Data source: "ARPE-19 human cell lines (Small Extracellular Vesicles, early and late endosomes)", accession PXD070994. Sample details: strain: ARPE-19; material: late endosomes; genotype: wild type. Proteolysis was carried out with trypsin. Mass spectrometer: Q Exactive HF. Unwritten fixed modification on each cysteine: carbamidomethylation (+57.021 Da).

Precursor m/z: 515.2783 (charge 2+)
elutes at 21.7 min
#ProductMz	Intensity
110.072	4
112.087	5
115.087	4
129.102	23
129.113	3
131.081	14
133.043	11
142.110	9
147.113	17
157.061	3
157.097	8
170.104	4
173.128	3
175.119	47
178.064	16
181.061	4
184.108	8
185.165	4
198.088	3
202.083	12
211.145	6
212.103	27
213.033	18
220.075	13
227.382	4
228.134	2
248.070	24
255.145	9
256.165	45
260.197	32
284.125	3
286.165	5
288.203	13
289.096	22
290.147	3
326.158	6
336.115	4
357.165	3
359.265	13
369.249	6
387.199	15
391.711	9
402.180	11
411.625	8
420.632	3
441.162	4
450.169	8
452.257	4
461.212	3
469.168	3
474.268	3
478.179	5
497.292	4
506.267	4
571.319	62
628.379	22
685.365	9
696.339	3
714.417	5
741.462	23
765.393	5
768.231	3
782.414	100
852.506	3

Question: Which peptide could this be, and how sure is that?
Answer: {"CQLIKPDR": "confident, 98%"}

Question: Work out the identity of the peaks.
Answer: 175.119: y1 | 741.462: y6 | 289.096: b2 | 628.379: y5 | 387.199: y3 | 402.180: b3 | 133.043: a1 | 112.087: imm. R-NH3 | 129.113: imm. R | 290.147: y2
Probable second peptide in the scan: SCPNPGEIR, 2+, precursor 515.24. Ions: 248.070: b2 | 288.203: y2 | 474.268: y4 | 571.319: y5 | 685.365: y6 | 782.414: y7